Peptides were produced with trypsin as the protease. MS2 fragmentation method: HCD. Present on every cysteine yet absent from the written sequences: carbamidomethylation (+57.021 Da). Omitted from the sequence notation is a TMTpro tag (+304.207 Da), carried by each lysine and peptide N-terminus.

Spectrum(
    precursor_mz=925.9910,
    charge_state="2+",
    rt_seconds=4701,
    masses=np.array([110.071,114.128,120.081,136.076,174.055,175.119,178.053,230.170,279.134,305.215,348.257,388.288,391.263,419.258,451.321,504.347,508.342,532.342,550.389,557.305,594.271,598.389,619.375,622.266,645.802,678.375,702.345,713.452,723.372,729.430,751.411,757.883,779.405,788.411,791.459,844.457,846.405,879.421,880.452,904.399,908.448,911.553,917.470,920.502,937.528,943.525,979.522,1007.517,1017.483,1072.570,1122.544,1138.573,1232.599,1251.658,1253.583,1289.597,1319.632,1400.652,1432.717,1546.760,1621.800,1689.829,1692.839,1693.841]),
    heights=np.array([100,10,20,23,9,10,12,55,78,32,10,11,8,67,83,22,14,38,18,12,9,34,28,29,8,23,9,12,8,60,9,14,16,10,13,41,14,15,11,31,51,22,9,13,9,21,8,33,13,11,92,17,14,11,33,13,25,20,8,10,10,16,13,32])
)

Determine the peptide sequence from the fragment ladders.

At charge 2+, a precursor m/z of 925.9910 gives a neutral mass of 1849.967 Da.

Take water plus a proton (19.018) as the start and read the y series from the C-terminus:
y1 451.321: +432.303 = K(+304.21)
y2 598.389: +147.068 = F
y3 729.430: +131.041 = M
y4 844.457: +115.027 = D
y5 943.525: +99.068 = V
y6 1072.570: +129.045 = E
y7 1232.599: +160.029 = C(+57.02)
y8 1319.632: +87.033 = S
y9 1432.717: +113.085 = L/I
Whole peptide (MH+) minus the last y ion: 418.26 = N with the terminal +304.21

We read the b series from the N-terminus, starting from a proton (1.007):
b1 419.258: +418.251 = N with the terminal +304.21
b2 532.342: +113.084 = L/I
b3 619.375: +87.033 = S
b4 779.405: +160.030 = C(+57.02)
b5 908.448: +129.043 = E
b6 1007.517: +99.069 = V
b7 1122.544: +115.027 = D
b8 1253.583: +131.039 = M
b9 1400.652: +147.069 = F
From the final b ion to the whole peptide (MH+ minus water): 432.31 = K(+304.21)

The matching sequence is NISCEVDMFK, which has a calculated mass of 1849.956 Da. Note that the steps do not separate L from I.

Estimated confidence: very high, 99%
Peak assignments: 1122.54 -> b7, 451.32 -> y1, 419.26 -> b1, 729.43 -> y3, 908.45 -> b5, 844.46 -> y4, 532.34 -> b2, 598.39 -> y2, 1007.52 -> b6, 1253.58 -> b8, 305.22 -> whole tag, 619.38 -> b3, 1319.63 -> y8, 504.35 -> a2, 943.53 -> y5, 1400.65 -> b9, 120.08 -> immonium F, 779.41 -> b4, 1232.60 -> y7, 880.45 -> a5, 1072.57 -> y6, 917.47 -> parent-17^2, 751.41 -> a4, 979.52 -> a6, 1432.72 -> y9, 391.26 -> a1